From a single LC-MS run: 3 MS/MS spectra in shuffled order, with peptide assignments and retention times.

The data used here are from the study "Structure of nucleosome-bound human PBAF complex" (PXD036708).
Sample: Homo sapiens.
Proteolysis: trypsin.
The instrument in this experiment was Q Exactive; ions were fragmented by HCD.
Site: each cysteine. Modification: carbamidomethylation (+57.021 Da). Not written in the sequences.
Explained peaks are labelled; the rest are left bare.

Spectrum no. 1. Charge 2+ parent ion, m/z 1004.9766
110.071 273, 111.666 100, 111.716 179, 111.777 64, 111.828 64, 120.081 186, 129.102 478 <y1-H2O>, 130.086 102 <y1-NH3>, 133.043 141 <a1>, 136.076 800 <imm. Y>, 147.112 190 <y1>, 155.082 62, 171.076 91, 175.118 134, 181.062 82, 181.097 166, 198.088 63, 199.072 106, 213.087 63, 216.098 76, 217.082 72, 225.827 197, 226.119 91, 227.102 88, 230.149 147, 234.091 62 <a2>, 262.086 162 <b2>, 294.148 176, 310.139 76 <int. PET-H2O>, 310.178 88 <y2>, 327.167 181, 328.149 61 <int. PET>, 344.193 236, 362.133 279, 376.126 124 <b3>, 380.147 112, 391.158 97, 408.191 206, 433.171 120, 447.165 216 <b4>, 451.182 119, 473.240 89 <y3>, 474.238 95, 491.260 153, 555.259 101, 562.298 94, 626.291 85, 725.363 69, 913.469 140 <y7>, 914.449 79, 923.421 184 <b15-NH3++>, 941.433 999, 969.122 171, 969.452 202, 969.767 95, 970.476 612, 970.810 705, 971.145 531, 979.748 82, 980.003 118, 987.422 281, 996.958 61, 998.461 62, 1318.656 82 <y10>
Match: CTNAMIYNKPETIYYK - very strong, 99%
RT: 46.3 min

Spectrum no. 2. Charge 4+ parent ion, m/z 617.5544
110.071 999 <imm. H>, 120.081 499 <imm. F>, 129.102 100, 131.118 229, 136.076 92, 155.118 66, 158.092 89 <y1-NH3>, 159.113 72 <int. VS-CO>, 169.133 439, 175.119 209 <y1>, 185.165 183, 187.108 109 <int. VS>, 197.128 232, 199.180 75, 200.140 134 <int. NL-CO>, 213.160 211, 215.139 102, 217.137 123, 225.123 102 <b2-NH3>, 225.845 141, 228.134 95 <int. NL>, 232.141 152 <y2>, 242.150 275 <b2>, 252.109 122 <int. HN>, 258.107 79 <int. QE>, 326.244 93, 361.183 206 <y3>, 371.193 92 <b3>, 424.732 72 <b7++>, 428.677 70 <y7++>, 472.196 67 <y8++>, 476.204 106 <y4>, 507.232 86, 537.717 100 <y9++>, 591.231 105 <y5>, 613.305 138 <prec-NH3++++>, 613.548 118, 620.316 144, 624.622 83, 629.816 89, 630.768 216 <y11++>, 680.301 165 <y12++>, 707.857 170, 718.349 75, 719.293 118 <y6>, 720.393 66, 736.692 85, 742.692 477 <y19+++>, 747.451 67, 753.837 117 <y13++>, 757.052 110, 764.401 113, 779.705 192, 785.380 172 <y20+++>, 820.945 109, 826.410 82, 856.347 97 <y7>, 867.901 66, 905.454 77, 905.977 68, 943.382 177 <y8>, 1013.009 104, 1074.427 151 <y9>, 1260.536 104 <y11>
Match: IQELIHNLFVSVMSHQDDEGR - very strong, 99%
RT: 84.4 min

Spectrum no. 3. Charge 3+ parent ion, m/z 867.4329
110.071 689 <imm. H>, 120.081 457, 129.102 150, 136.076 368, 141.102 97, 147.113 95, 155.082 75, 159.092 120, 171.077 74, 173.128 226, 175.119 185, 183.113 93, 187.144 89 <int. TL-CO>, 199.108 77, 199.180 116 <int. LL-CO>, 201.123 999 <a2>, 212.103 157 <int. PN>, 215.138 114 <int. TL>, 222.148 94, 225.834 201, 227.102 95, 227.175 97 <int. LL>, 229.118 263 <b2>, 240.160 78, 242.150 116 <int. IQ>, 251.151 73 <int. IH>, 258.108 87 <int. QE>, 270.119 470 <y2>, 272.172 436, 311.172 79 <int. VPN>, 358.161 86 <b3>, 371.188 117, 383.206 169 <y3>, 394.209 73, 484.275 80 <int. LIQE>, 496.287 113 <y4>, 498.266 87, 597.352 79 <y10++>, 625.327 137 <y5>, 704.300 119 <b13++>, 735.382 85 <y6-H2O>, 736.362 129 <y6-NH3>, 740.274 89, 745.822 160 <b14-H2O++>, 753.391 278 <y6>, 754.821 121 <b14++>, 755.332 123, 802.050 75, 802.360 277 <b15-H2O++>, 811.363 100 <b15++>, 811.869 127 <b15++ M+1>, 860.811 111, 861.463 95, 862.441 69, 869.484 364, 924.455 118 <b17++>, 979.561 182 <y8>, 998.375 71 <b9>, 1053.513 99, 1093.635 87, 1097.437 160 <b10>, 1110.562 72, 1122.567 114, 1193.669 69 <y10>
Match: DLEGDEDSHVPNVTLLIQELIHN - very strong, 99%
RT: 115.3 min